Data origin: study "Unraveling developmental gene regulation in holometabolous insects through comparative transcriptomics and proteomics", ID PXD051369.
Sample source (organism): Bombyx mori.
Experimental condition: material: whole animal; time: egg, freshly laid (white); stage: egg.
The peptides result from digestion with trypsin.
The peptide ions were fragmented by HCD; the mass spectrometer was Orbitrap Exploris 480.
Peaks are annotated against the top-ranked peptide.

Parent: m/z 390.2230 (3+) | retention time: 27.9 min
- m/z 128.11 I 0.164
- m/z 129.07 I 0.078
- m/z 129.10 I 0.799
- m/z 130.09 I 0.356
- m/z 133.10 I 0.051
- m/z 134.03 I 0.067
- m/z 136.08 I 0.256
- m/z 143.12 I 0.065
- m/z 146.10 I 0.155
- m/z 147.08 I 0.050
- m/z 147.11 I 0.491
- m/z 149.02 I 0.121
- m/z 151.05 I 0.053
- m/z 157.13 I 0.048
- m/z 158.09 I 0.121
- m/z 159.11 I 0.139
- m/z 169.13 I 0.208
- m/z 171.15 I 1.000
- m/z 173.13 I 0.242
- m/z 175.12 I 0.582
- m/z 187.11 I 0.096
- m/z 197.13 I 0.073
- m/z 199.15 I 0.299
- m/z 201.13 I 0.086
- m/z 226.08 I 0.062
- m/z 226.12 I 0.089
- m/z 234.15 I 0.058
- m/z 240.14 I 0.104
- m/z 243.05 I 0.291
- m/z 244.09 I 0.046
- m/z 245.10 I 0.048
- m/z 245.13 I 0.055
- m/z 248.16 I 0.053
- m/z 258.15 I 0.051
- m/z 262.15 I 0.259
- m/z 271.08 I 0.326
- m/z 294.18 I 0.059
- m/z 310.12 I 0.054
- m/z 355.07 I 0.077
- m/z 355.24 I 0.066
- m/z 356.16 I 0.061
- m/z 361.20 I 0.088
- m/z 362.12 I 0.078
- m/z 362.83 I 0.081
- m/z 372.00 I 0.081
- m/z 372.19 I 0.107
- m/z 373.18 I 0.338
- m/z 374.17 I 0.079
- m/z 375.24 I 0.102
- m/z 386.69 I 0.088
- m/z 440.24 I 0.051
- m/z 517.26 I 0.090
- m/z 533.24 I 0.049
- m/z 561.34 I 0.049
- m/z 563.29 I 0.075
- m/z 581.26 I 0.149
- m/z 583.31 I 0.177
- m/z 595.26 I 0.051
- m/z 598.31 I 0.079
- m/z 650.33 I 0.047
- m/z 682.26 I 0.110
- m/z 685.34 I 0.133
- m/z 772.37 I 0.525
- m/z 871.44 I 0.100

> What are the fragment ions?
175.12 (y1 +R); 440.24 (y3 +HQ); 598.31 (y5 +SA); 685.34 (y6 +S); 772.37 (y7 +S); 386.69 (y7(2+)); 199.15 (b2 +VV); 158.09 (y1-NH3); 171.15 (a2)

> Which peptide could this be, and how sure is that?
1) VVVVSSSAHQR: 0.99

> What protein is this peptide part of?
Retinol dehydrogenase 13-like (A0A8R1WH10), residues 172 to 182.

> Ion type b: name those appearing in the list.
b2.

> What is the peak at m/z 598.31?
m/z 598.31 is labelled y5, which refers to the last 5 residues (SAHQR), charge 1+.